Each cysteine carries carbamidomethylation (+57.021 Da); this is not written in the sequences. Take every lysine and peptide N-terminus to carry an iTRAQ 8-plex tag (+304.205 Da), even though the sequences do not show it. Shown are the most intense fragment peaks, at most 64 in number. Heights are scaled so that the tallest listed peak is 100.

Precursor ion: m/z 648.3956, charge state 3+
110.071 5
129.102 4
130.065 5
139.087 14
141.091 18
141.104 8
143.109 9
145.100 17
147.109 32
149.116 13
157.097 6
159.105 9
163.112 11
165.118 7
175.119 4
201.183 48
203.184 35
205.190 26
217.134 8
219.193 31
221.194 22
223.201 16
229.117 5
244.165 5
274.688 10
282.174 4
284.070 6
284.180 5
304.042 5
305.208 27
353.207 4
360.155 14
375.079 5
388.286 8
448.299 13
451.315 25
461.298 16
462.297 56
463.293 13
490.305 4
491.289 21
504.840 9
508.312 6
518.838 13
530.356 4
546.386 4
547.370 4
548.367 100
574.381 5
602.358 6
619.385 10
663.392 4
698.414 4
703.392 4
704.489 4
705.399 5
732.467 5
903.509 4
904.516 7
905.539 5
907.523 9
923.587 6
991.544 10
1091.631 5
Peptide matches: {"WKIPFDPK": 0.99}
Modified residues: only the fixed ones | Theoretical neutral mass: 1942.1808 Da | Error: -8.2 ppm | Explained intensity: 36% | Bond coverage: 6 of 7
What each peak is:
- 274.688: y2++
- 305.208: cleaved tag
- 360.155: int(PFD)
- 451.315: y1
- 462.297: b2++
- 463.293: a1
- 491.289: b1
- 518.838: b3++
- 530.356: y2-H2O
- 548.367: y2
- 663.392: y3
- 698.414: b6++
- 923.587: b2

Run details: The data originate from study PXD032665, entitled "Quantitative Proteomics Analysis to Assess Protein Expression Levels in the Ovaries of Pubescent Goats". The sample was prepared from Capra hircus. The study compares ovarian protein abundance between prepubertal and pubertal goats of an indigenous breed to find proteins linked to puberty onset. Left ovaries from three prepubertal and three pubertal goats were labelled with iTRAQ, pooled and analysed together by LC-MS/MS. Recorded for this sample: strain: Anhui white goat; material: ovary; itraq mix: prepubertal and pubertal ovaries. The proteins had been digested by trypsin. Instrument | Q Exactive HF.